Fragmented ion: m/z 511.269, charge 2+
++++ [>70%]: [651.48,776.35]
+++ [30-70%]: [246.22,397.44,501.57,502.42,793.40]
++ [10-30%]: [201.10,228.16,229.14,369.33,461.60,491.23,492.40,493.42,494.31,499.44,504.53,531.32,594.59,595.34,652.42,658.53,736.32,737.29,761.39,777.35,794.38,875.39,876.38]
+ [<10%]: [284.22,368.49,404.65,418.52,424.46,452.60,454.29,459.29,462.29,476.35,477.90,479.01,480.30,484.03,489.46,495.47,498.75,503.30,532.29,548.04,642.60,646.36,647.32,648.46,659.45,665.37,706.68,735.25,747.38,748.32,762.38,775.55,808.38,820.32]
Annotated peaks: 246.22 = y2 +VK, 531.32 = y4 +RE, 646.36 = y5 +D, 793.40 = y6 +F, 397.44 = y6(2+), 229.14 = b2 +VE, 491.23 = b4 +FD, 647.32 = b5 +R, 776.35 = b6 +E, 875.39 = b7 +V, 228.16 = y2-H2O, 201.10 = a2, 748.32 = a6, 502.42 = p-H2O(2+), 532.29 = y4 isotope, 777.35 = b6 isotope, 794.38 = y6 isotope, 876.38 = b7 isotope
Best match: VEFDREVK - 99%
PTMs: none
Formula: C45H72N12O15
Theoretical neutral mass: 1020.5240 Da
Share of listed intensity explained: 44%
Order not shown by the fragments: V1-E2

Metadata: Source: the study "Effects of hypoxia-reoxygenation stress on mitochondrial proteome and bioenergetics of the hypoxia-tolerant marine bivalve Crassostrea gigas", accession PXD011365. Sampled organism(s): Magallana gigas. Sample details: material: gill mitochondria; extract: phosphoprotein-enriched mitochondrial proteins. Digestion of the proteins employed trypsin. Expect fragment mass errors of up to 0.5 m/z.